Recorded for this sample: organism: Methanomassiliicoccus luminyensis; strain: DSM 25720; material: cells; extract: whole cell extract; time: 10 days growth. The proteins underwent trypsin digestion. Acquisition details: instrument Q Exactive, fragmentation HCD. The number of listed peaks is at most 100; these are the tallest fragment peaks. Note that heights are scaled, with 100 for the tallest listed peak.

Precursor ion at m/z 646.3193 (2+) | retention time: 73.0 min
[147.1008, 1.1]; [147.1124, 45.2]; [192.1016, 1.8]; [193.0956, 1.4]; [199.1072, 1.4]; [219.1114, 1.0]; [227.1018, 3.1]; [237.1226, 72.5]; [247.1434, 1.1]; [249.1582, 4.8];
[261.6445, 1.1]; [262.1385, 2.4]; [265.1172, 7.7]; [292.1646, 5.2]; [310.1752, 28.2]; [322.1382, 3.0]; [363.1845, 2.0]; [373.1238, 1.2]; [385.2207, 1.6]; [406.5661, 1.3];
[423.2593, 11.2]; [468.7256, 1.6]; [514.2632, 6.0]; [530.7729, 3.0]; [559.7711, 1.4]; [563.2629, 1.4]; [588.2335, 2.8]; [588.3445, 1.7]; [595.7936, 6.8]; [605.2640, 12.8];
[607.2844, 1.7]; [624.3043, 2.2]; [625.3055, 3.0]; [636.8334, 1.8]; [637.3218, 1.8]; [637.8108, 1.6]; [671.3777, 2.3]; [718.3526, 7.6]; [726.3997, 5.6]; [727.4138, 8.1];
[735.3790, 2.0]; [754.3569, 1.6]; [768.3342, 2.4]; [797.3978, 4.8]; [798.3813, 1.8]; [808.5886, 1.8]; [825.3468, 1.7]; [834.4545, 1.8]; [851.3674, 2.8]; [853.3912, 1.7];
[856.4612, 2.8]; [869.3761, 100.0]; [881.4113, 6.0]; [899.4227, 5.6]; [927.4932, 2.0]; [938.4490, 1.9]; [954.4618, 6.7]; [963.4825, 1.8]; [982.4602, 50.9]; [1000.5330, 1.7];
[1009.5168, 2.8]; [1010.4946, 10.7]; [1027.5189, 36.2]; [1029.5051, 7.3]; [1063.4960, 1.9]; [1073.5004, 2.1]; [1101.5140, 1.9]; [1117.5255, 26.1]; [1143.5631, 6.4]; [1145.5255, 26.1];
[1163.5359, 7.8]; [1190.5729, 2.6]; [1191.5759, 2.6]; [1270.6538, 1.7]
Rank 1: TYGFREDLYK
Posterior probability: 99%
Other candidates: none close
Modified residues: none
Elemental formula: C60H86N14O18
Calculated monoisotopic mass: 1290.6245 Da
Explained intensity: 75%
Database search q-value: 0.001
Neutral mass: 1290.624 Da
Residues whose order the peaks leave open: F4-R5
Peaks accounted for: 147.1124 is y1 | 310.1752 is y2 | 423.2593 is y3 | 1027.5189 is y8 | 514.2632 is y8^2 | 1190.5729 is y9 | 595.7936 is y9^2 | 265.1172 is b2 | 322.1382 is b3 | 625.3055 is b5 | 754.3569 is b6 | 869.3761 is b7 | 982.4602 is b8 | 1145.5255 is b9 | 292.1646 is y2-H2O | 1009.5168 is y8-H2O | 1010.4946 is y8-NH3 | 851.3674 is b7-H2O | 237.1226 is a2 | 954.4618 is a8 | 1117.5255 is a9 | 637.8108 is p-NH3^2 | 1191.5759 is y9 13C